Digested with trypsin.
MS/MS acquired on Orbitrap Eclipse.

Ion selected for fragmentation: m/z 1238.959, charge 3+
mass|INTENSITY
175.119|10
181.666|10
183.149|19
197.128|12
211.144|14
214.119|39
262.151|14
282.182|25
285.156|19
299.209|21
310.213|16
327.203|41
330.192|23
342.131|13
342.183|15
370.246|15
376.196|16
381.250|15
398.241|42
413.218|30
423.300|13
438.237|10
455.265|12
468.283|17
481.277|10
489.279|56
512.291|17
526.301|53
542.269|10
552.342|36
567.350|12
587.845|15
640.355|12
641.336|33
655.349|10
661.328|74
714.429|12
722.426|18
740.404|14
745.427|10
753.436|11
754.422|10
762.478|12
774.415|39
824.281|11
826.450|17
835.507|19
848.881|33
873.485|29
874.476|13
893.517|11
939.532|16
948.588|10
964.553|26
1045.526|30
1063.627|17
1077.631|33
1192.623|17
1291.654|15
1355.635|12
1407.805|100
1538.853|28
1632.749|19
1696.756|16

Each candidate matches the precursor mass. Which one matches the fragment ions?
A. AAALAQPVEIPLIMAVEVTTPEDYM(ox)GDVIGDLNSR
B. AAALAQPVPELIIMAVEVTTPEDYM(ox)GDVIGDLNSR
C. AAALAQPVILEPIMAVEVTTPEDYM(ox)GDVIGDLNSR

Choice C, AAALAQPVILEPIMAVEVTTPEDYM(ox)GDVIGDLNSR. Totals of matched b and y ions: 17 for A, 16 for B and 19 for C.

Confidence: 0.99
Fragment ions: 175.119 -> y1 | 183.149 -> int(PI-CO) | 197.128 -> int(PV) | 211.144 -> int(PI) | 214.119 -> b3 | 262.151 -> y2 | 299.209 -> a4 | 310.213 -> int(PVI) | 327.203 -> b4 | 342.131 -> int(PED) | 342.183 -> int(PIM) | 370.246 -> a5 | 376.196 -> y3 | 398.241 -> b5 | 423.300 -> int(PVIL) | 489.279 -> y4 | 512.291 -> int(PIMAV) | 526.301 -> b6 | 552.342 -> int(PVILE) | 641.336 -> int(PIMAVE) | 661.328 -> y6 | 722.426 -> b8 | 774.415 -> y7 | 835.507 -> b9 | 848.881 -> y15²⁺ | 873.485 -> y8 | 948.588 -> b10 | 1045.526 -> y10 | 1077.631 -> b11 | 1355.635 -> y12 | 1632.749 -> y15-CH4SO | 1696.756 -> y15